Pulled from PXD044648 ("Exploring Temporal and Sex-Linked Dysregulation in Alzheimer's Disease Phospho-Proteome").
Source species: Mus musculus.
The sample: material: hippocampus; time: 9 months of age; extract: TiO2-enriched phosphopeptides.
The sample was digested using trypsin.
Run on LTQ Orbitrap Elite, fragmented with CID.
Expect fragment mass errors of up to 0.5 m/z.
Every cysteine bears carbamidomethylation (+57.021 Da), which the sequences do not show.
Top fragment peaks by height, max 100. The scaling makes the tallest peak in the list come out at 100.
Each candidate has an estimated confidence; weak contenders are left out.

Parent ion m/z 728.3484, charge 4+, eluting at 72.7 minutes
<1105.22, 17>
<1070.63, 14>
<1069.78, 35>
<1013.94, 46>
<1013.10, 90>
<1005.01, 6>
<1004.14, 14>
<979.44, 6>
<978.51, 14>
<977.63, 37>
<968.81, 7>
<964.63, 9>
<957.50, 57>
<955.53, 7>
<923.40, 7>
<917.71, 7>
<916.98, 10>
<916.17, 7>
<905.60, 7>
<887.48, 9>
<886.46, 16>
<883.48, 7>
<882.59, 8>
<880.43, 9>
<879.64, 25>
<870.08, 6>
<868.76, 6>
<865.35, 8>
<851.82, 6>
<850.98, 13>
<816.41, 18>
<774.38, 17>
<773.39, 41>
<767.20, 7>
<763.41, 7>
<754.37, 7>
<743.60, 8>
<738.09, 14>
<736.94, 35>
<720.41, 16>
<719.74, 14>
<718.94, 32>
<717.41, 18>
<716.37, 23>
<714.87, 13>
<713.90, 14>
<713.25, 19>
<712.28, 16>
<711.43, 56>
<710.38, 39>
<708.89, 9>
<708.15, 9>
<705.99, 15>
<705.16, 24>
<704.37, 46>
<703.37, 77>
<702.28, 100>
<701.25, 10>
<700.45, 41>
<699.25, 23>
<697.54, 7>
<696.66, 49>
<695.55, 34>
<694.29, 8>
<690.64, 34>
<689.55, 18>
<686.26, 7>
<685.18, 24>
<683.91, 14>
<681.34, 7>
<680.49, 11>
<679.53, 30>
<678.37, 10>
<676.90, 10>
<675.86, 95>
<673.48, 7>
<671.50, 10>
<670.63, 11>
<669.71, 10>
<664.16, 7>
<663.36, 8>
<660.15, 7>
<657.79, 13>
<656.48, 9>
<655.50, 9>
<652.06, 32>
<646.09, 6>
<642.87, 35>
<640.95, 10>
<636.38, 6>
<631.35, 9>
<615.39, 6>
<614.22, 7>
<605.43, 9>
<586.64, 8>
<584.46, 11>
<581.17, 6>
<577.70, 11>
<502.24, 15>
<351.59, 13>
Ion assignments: y5 = 605.43 | y6 = 702.28 | y7 = 773.39 | y8 = 886.46 | y9 = 957.50 | b15(2+) = 850.98 | b18(2+) = 977.63 | b19(2+) = 1013.10 | b20(2+) = 1069.78 | b21(2+) = 1105.22 | y17(2+) or b16(2+) = 879.64 | y7 13C = 774.38 | y8 13C = 887.48
Candidate: SEEETS[Phospho]PLVTHQNPAGPVAIAPELESK
ID confidence: likely, 65%
Close rivals: S[Phospho]EEETSPLVTHQNPAGPVAIAPELESK - long shot, 25%; SEEET[Phospho]SPLVTHQNPAGPVAIAPELESK - long shot, 10%
Same sequence; the site is what is uncertain.
Protein's organism: Mus musculus